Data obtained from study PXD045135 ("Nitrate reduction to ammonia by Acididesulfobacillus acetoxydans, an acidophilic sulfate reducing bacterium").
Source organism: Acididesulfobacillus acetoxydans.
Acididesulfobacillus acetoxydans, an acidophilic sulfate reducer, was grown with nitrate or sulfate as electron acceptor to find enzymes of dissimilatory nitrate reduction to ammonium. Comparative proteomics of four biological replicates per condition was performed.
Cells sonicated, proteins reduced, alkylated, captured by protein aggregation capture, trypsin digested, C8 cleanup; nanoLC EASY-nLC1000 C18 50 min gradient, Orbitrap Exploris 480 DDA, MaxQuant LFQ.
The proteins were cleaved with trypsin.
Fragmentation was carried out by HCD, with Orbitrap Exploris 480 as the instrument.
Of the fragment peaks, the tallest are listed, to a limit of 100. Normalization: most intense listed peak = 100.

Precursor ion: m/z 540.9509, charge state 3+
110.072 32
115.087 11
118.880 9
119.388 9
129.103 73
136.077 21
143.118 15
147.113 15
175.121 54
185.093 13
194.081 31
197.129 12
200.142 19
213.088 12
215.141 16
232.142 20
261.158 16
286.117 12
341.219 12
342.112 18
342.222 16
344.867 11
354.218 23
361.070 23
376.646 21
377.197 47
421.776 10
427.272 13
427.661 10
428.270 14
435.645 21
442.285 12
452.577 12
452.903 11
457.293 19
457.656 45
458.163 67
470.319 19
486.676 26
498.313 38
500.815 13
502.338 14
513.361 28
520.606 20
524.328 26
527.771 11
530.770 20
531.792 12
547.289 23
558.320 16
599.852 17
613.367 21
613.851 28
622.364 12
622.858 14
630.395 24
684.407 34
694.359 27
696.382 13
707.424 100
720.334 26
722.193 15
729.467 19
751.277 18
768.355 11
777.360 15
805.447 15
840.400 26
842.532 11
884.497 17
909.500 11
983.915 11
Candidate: ETM(+15.99)QDSALVQKINK, 90%
Mods: oxidation on M3 | Bond coverage: 10 of 13 | Organism: Acididesulfobacillus acetoxydans | Stretches of unproven order: E1-M3, K11-I12
Matched peaks: 147.113 = y1 | 261.158 = y2 | 502.338 = y4 | 630.395 = y5 | 729.467 = y6 | 842.532 = y7 | 421.776 = y7²⁺ | 457.293 = y8²⁺ | 500.815 = y9²⁺ | 558.320 = y10²⁺ | 622.364 = y11²⁺ | 129.103 = y1-H2O | 613.367 = y5-NH3 | 613.851 = y11-NH3²⁺ | 213.088 = b2-H2O